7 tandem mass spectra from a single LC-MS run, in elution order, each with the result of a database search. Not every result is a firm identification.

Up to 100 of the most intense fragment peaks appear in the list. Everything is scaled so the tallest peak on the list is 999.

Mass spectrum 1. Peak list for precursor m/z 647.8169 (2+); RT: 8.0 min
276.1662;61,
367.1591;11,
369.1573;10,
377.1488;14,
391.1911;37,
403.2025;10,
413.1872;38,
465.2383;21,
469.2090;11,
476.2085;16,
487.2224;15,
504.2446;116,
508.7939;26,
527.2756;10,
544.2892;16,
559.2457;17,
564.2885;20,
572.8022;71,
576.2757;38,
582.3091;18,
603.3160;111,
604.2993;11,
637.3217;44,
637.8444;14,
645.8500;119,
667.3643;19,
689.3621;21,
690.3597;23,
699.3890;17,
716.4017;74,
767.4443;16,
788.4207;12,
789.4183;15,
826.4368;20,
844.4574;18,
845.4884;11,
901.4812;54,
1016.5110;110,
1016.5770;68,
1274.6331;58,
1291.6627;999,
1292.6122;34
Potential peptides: {"FQ[+0.9840]DGQIVTNGGR isolated at M+2": "60%", "FQDGQIVTNGGR isolated at M+3": "30%"}
What each peak is (top candidate):
m/z 403.2025: y4
m/z 504.2446: y5
m/z 603.3160: y6
m/z 716.4017: y7
m/z 844.4574: y8
m/z 901.4812: y9
m/z 1016.5110: y10
m/z 487.2224: y5-17
m/z 1292.6122: precursor

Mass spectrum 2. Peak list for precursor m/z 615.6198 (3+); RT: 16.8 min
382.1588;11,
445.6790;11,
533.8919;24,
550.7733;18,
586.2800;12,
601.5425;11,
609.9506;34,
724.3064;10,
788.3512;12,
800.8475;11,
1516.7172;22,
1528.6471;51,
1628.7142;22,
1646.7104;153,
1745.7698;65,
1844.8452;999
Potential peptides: {"VVAQNPNEPEFHQAVK and a calcium ion in place of two protons (+37.947 Da), position not fixed by the fragments": "40%"}
What each peak is:
m/z 724.3064: y12^2
m/z 788.3512: y13^2
m/z 1646.7104: y14
m/z 1745.7698: y15
m/z 1528.6471: b13
m/z 1628.7142: y14-18
m/z 609.9506: precursor-17^3
m/z 1844.8452: precursor

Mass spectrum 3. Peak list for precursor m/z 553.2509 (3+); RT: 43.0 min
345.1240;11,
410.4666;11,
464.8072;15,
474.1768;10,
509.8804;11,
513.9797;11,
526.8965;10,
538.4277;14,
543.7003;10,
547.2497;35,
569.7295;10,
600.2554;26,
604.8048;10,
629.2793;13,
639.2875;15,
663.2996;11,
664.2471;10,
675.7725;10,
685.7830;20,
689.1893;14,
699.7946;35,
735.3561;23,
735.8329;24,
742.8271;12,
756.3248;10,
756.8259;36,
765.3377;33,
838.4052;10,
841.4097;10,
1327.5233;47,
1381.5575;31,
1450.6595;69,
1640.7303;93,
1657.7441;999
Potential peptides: {"GMQDKQMEVLEAIK with a calcium ion in place of two protons (+37.947 Da); the site is not settled": "35%"}
What each peak is:
m/z 735.3561: y12^2
m/z 1327.5233: b11
m/z 699.7946: b12^2
m/z 756.3248: b13^2
m/z 604.8048: y10-18^2
m/z 1381.5575: b12-17
m/z 547.2497: precursor-18^3

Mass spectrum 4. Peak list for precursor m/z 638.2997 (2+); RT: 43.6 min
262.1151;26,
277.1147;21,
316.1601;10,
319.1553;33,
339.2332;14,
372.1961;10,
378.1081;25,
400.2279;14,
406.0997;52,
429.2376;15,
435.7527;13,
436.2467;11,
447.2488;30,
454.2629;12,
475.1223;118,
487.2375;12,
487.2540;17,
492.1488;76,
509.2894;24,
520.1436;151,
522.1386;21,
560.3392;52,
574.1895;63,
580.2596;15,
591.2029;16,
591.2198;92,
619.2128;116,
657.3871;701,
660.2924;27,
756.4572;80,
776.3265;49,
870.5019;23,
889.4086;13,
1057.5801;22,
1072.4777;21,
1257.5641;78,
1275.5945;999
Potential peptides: {"C[+39.9949]DFNVPLKDGK": "75%"}
What each peak is:
m/z 319.1553: y3
m/z 447.2488: y4
m/z 560.3392: y5
m/z 657.3871: y6
m/z 756.4572: y7
m/z 870.5019: y8
m/z 435.7527: y8^2
m/z 509.2894: y9^2
m/z 406.0997: b3
m/z 520.1436: b4
m/z 619.2128: b5
m/z 1072.4777: b9
m/z 429.2376: y4-18
m/z 378.1081: a3
m/z 492.1488: a4
m/z 591.2198: a5
m/z 1275.5945: precursor
m/z 262.1151: internal-FN
m/z 454.2629: internal-PLKD

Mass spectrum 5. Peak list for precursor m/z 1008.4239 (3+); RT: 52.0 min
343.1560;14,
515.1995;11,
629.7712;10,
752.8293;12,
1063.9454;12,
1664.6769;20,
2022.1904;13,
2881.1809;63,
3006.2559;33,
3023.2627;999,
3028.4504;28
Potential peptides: {"AAAEGDGDMINGRGDAYC[+57.0215]GMLNC[+57.0215]SYNLK": "60%"}
What each peak is:
m/z 2881.1809: y26
m/z 343.1560: b4
m/z 515.1995: b6
m/z 629.7712: b13^2
m/z 1664.6769: b17

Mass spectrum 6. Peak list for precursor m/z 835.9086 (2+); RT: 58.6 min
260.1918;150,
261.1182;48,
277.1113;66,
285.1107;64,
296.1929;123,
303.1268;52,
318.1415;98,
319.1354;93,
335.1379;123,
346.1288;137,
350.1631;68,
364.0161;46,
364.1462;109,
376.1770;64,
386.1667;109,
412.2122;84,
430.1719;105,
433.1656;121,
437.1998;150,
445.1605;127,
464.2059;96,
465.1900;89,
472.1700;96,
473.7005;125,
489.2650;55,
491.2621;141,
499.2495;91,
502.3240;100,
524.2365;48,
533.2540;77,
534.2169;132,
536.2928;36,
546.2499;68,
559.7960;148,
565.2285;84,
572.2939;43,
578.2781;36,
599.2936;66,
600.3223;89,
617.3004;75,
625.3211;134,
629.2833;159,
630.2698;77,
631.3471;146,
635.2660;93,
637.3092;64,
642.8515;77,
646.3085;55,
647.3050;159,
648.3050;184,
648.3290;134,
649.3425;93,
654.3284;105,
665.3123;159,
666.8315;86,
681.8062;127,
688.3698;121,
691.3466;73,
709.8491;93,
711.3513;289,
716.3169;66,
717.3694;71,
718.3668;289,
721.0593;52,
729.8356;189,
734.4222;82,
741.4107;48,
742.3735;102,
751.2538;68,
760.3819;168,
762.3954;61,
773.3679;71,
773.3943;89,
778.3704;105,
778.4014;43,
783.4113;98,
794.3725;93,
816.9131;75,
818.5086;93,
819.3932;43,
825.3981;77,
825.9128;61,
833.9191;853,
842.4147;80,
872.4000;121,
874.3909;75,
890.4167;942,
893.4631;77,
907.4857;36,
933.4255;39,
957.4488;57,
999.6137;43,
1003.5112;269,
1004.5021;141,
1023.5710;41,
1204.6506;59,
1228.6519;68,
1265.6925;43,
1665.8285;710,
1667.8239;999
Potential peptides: {"TSFESLLGDASNADIK isolated at M+3": "60%", "TAYESLLGDASNADIK isolated at M+3": "25%"}
What each peak is (top candidate):
m/z 260.1918: y2
m/z 718.3668: y7
m/z 890.4167: y9
m/z 1003.5112: y10
m/z 666.8315: y13^2
m/z 465.1900: b4
m/z 665.3123: b6
m/z 778.4014: b7
m/z 872.4000: y9-18
m/z 437.1998: y9-17^2
m/z 318.1415: b3-18
m/z 534.2169: b5-18
m/z 647.3050: b6-18
m/z 760.3819: b7-18
m/z 825.3981: precursor-18^2
m/z 825.9128: precursor-17^2
m/z 364.1462: internal-SFE
m/z 648.3050: b6-18 M+1

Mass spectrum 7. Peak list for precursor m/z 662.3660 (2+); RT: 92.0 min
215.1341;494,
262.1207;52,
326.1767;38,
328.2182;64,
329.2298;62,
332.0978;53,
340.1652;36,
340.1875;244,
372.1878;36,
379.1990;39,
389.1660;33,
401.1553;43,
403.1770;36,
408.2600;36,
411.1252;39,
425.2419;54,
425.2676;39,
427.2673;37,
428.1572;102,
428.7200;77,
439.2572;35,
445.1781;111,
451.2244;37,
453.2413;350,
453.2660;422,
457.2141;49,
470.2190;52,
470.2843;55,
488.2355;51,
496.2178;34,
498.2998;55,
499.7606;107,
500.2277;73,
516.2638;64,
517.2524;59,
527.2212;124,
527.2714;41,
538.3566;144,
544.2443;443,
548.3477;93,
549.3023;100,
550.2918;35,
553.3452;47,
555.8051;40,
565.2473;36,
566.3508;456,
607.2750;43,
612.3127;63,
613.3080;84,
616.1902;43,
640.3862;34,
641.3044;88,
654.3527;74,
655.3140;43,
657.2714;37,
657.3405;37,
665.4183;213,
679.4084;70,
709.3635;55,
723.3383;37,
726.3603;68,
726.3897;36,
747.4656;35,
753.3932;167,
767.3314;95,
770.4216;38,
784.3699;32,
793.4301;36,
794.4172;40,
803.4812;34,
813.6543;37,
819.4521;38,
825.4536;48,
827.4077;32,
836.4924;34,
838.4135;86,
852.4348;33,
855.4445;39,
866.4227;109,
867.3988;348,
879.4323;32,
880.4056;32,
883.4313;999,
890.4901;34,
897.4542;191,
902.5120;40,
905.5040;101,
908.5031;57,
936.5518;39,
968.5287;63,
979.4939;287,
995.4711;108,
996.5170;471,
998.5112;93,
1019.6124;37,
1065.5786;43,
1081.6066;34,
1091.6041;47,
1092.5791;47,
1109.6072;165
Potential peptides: {"VGNC[+57.0215]LPLELIPV": "50%"}
What each peak is:
m/z 328.2182: y3
m/z 544.2443: b5
m/z 641.3044: b6
m/z 883.4313: b8
m/z 996.5170: b9
m/z 1109.6072: b10
m/z 665.4183: y6-18
m/z 527.2212: b5-17
m/z 866.4227: b8-17
m/z 979.4939: b9-17
m/z 1091.6041: b10-18
m/z 1092.5791: b10-17
m/z 613.3080: a6
m/z 1081.6066: a10
m/z 340.1875: internal-PLE
m/z 453.2660: internal-LPLE
m/z 566.3508: internal-PLELI

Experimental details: enzyme=trypsin.